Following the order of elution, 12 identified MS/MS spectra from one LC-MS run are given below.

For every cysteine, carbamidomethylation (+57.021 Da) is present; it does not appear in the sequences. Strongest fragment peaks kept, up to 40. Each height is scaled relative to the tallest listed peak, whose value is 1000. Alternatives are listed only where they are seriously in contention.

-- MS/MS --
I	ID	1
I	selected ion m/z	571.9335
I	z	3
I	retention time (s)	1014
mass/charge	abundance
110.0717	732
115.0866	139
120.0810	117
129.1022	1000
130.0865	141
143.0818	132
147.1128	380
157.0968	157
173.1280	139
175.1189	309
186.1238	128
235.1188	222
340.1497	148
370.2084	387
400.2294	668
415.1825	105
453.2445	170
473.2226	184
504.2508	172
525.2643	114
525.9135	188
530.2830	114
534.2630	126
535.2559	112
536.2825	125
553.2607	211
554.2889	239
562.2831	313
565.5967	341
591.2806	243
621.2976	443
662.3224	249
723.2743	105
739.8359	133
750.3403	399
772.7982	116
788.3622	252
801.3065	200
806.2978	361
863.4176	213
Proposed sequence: HPEDGEGKLESGTGSGR via the M+1 peak (prob. 0.90)
Mods: none
What each peak is:
110.07: imm H
175.12: y1
235.12: b2
473.22: b9-18(2+)
525.91: y16(3+)
534.26: y6
565.60: prec-18(3+)
621.30: y7
739.84: y15(2+)
750.34: y8
788.36: y16(2+)
863.42: y9

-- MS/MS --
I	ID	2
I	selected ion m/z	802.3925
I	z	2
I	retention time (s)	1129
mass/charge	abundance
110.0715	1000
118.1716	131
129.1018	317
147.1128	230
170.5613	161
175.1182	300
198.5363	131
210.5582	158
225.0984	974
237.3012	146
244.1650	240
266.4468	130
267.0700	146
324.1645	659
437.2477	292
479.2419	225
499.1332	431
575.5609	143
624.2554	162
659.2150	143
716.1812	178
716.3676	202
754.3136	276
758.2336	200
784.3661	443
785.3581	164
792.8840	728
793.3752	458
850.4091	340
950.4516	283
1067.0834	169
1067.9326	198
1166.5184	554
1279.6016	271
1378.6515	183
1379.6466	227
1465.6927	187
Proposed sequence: HSVISEGNAQTSSSAK via the M+1 peak (prob. 0.90)
Mods: none
Taxon: Marchantia polymorpha
What each peak is:
110.07: imm H
129.10: y1-18
147.11: y1
225.10: b2
324.16: b3
437.25: b4
479.24: y5
792.88: prec-18(2+)
793.38: prec-17(2+)
950.45: y10
1166.52: y12
1279.60: y13
1465.69: y15

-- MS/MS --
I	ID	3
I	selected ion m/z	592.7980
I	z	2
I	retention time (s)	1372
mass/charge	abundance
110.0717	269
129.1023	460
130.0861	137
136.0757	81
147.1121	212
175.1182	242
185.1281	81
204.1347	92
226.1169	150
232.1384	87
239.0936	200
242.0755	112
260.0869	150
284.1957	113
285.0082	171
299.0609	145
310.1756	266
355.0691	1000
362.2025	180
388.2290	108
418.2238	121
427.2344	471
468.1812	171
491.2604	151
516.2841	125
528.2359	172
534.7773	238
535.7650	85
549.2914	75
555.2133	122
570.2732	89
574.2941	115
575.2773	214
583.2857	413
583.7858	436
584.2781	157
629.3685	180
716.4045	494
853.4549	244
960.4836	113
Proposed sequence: DSGAHSLQGVGR via the M+1 peak (prob. 0.99)
Mods: none
What each peak is:
110.07: imm H
175.12: y1
232.14: y2
242.08: b3-18
260.09: b3
388.23: y4
418.22: y8-18(2+)
427.23: y8(2+)
468.18: b5
491.26: y10(2+)
516.28: y5
534.78: y11(2+)
555.21: b6
583.29: prec-18(2+)
583.79: prec-17(2+)
629.37: y6
716.40: y7
853.45: y8

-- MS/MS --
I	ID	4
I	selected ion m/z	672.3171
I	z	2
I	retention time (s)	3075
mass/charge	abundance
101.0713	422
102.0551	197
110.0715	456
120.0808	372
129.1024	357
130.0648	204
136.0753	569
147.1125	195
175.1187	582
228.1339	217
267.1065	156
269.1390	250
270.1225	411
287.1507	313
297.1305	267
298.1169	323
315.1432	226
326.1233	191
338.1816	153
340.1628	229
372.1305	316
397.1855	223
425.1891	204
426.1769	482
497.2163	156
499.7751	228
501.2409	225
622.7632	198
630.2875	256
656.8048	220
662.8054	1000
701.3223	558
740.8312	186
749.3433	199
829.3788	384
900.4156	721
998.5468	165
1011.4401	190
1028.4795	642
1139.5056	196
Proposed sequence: QWQAQAEYYR via the M+1 peak (prob. 0.99)
Mods: none
What each peak is:
101.07: a1
102.06: imm E
136.08: imm Y
175.12: y1
287.15: a2
297.13: b2-18
298.12: b2-17
315.14: b2
338.18: y2
425.19: b3-18
426.18: b3-17
497.22: b4-17
501.24: y3
630.29: y4
662.81: prec-18(2+)
701.32: y5
829.38: y6
900.42: y7
1011.44: y8-17
1028.48: y8

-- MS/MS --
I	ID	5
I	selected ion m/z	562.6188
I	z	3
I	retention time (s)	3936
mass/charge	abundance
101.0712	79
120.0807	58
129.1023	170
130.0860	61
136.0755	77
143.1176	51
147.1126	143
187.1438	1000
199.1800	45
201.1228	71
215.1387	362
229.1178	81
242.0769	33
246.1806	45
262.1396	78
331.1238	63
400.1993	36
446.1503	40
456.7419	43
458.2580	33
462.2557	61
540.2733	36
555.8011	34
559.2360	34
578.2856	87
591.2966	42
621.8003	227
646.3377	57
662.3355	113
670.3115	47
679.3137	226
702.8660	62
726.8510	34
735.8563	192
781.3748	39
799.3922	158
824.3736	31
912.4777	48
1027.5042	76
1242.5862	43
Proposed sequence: TLLDSGADIHAESLDK via the M+1 peak (prob. 0.99)
Mods: none
What each peak is:
129.10: y1-18
130.09: y1-17
147.11: y1
187.14: a2
201.12: SL internal
215.14: b2
229.12: LD internal
262.14: y2
331.12: DSGA internal
400.20: y7(2+)
456.74: y8(2+)
462.26: y4
578.29: y11(2+)
591.30: y5
621.80: y12(2+)
662.34: y6
670.31: y13-18(2+)
679.31: y13(2+)
726.85: y14-18(2+)
735.86: y14(2+)
799.39: y7
912.48: y8
1027.50: y9
1242.59: y12

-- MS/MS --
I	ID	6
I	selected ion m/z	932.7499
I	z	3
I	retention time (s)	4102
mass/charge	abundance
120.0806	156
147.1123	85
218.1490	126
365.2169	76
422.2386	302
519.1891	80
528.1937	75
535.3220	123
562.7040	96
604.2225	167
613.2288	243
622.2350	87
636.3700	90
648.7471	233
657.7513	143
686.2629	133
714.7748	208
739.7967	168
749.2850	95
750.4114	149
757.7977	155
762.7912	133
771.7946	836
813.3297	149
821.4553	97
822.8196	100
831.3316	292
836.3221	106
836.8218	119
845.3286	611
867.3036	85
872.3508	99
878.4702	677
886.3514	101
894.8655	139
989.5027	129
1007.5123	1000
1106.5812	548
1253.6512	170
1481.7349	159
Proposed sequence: DM(ox)DGHGTHTSSTAGGNFVEGANTLGFAK via the M+1 peak (prob. 0.85); alternatively DMDGH(ox)GTHTSSTAGGNFVEGANTLGFAK via the M+1 peak (prob. 0.05); alternatively DMDGHGTH(ox)TSSTAGGNFVEGANTLGFAK via the M+1 peak (prob. 0.05)
Positional isomers that this scan does not fully resolve.
Mods: oxidation on M2
Taxon: Marchantia polymorpha
What each peak is under the best match:
120.08: imm F
147.11: y1
218.15: y2
365.22: y3
422.24: y4
519.19: b10-18(2+)
528.19: b10(2+)
535.32: y5
562.70: b11-18(2+)
613.23: b12-18(2+)
622.24: b12(2+)
636.37: y6
648.75: b13-18(2+)
657.75: b13(2+)
686.26: b14(2+)
714.77: b15(2+)
750.41: y7
762.79: b16-18(2+)
771.79: b16(2+)
821.46: y8
836.32: b17-18(2+)
836.82: b17-17(2+)
845.33: b17(2+)
867.30: b8
878.47: y9
886.35: b18-17(2+)
894.87: b18(2+)
989.50: y10-18
1007.51: y10
1106.58: y11
1253.65: y12
1481.73: y15

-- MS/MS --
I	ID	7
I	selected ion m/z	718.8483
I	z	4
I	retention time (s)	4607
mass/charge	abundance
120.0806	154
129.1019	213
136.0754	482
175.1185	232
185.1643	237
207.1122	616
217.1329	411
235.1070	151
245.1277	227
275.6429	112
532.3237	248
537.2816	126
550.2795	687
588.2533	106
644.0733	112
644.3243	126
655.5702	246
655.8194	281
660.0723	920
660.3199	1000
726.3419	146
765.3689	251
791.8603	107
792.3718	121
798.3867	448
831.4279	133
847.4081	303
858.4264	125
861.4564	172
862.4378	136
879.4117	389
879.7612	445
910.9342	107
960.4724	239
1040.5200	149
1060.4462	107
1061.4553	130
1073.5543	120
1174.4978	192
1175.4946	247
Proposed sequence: AYPFTDEKVEEM(ox)TQILEAEKEAQR via the M+1 peak (prob. 0.90)
Mods: oxidation on M12
What each peak is:
120.08: imm F
136.08: imm Y
175.12: y1
207.11: a2
235.11: b2
537.28: y9(2+)
660.07: y22(4+)
660.32: y22(4+) 13C
798.39: y20(3+)
831.43: y7
847.41: y21(3+)
879.76: y22(3+)
910.93: y15(2+)
960.47: y8
1073.55: y9

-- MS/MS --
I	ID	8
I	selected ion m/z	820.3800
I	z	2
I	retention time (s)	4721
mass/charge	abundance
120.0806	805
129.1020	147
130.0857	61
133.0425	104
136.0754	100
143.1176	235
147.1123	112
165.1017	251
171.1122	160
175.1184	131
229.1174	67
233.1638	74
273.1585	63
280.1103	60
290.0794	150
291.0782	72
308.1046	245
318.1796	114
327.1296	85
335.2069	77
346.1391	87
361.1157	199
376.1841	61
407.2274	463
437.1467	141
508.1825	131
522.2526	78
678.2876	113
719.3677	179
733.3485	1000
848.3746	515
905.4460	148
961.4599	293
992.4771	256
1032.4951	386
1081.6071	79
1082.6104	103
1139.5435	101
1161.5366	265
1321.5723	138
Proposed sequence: GIFCEAIDPNDPYK via the M+1 peak (prob. 0.99)
Mods: only the fixed ones
Taxon: Marchantia polymorpha
What each peak is:
120.08: imm F
129.10: y1-18
130.09: y1-17
133.04: imm C(cam)
136.08: imm Y
143.12: a2
147.11: y1
171.11: b2
229.12: ID internal
280.11: FC-28 internal
290.08: CE internal
308.10: FC internal
318.18: b3
327.13: DPN internal
361.12: CEA internal
407.23: y3
437.15: FCE internal
508.18: FCEA internal
522.25: y4
678.29: b6
733.35: y6
848.37: y7
961.46: y8
1032.50: y9
1161.54: y10
1321.57: y11

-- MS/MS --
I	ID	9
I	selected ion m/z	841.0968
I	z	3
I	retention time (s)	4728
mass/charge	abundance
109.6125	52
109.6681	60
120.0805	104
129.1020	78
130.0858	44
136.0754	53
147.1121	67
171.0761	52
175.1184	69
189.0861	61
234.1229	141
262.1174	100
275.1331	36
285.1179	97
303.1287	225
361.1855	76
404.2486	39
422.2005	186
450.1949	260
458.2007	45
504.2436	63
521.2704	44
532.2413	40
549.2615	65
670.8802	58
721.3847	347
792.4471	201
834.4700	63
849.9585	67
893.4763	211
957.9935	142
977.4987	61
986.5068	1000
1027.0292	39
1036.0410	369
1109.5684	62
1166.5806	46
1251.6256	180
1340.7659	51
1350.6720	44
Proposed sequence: STNFVGESDSRPPNVVIPGYGTVK via the M+1 peak (prob. 0.99)
Mods: none
What each peak is:
120.08: imm F
129.10: y1-18
130.09: y1-17
136.08: imm Y
147.11: y1
171.08: b2-18
189.09: b2
234.12: NF-28 internal
262.12: NF internal
275.13: a3
285.12: b3-18
303.13: b3
361.19: NFV internal
404.25: y4
422.20: a4
450.19: b4
521.27: a5
532.24: b5-17
549.26: b5
670.88: y13(2+)
721.38: y7
792.45: y15(2+)
834.47: y8
849.96: y16(2+)
893.48: y17(2+)
957.99: y18(2+)
986.51: y19(2+)
1027.03: y20-18(2+)
1036.04: y20(2+)
1109.57: y21(2+)
1166.58: y22(2+)
1340.77: y13

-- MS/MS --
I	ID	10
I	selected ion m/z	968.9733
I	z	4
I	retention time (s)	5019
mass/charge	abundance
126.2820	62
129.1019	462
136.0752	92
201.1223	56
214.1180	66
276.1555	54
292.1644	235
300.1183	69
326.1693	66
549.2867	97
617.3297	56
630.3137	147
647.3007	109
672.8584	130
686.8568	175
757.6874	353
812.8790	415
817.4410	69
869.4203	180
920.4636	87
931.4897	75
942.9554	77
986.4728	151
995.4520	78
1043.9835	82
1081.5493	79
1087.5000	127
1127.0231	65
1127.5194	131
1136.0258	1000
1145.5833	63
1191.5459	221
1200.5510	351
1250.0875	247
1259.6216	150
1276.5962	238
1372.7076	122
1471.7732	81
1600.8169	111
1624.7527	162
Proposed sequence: YKPDITVNVDNLVEPSDSFLPNHPSGDQGSVSSVEK via the M+2 peak (prob. 0.99)
Mods: none
What each peak is:
129.10: y1-18
136.08: imm Y
201.12: TV internal
214.12: VN internal
276.16: y2
292.16: b2
300.12: PSD internal
326.17: PDI internal
549.29: y5
617.33: b5
630.31: b11(2+)
647.30: PSDSFL internal
686.86: b12(2+)
757.69: y22(3+)
812.88: y16(2+)
817.44: b7
869.42: y17(2+)
920.46: y9
931.49: b8
942.96: y18(2+)
986.47: y19(2+)
1043.98: y20(2+)
1087.50: y21(2+)
1127.02: y22-18(2+)
1127.52: y22-17(2+)
1136.03: y22(2+)
1145.58: b10
1191.55: y23-18(2+)
1200.55: y23(2+)
1250.09: y24(2+)
1259.62: b11
1276.60: y13
1372.71: b12
1471.77: b13
1600.82: b14
1624.75: y16

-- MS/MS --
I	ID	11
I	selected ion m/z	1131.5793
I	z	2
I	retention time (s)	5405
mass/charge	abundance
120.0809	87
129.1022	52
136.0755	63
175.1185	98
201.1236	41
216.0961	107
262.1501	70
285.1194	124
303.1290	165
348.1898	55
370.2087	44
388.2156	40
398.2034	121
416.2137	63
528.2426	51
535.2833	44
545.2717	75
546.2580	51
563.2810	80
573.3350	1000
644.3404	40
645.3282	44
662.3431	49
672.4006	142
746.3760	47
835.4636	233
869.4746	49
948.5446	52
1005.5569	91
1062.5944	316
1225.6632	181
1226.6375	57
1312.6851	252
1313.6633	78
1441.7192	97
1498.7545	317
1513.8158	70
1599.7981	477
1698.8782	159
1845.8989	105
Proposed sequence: TNSLFVTGESYGGIYVPTLSR via the M+1 peak (prob. 0.99)
Mods: none
What each peak is:
120.08: imm F
136.08: imm Y
175.12: y1
201.12: SL internal
216.10: b2
262.15: y2
285.12: b3-18
303.13: b3
348.19: SLF internal
388.22: a4
398.20: b4-18
416.21: b4
535.28: a5
545.27: b5-18
546.26: b5-17
563.28: b5
573.34: y5
644.34: b6-18
645.33: b6-17
662.34: b6
672.40: y6
746.38: b7-17
835.46: y7
948.54: y8
1005.56: y9
1062.59: y10
1225.66: y11
1312.69: y12
1441.72: y13
1498.75: y14
1599.80: y15
1698.88: y16

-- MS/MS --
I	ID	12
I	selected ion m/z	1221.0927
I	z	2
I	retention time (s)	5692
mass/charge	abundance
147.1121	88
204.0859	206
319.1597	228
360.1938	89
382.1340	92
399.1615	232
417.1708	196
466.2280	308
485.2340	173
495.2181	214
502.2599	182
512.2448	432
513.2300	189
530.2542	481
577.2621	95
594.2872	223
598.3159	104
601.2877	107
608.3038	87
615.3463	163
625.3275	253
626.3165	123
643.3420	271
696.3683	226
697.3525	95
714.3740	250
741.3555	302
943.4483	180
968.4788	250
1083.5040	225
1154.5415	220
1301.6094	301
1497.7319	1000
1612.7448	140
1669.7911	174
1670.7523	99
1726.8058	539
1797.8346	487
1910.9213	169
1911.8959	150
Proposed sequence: SGGSQLLAGGDPVFADNLFQFGDK via the M+1 peak (prob. 0.99)
Mods: none
What each peak is:
147.11: y1
319.16: y3
399.16: b5-18
417.17: b5
466.23: y4
502.26: a6
512.24: b6-18
513.23: b6-17
530.25: b6
577.26: y5-17
594.29: y5
615.35: a7
625.33: b7-18
626.32: b7-17
643.34: b7
696.37: b8-18
697.35: b8-17
714.37: b8
741.36: y6
943.45: b11
968.48: y8
1083.50: y9
1154.54: y10
1301.61: y11
1497.73: y13
1612.74: y14
1669.79: y15
1726.81: y16
1797.83: y17
1910.92: y18

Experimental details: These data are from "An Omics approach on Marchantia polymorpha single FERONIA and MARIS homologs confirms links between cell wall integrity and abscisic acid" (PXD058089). The analysed material came from Marchantia polymorpha. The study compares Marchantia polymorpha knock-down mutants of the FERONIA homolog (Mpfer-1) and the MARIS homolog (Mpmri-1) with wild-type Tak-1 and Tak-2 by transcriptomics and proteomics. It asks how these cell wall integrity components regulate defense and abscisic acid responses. Conditions of this sample: run type: fraction series; material: thallus with rhizoids; pooled conditions: Tak-1, Tak-2, Mpfer-1, Mpmri-1; extract: strong cation exchange fractionation; fraction: SCX fraction 7. Enzymatic digestion was performed using trypsin. Fragmentation was carried out by HCD, with Q Exactive Plus as the instrument.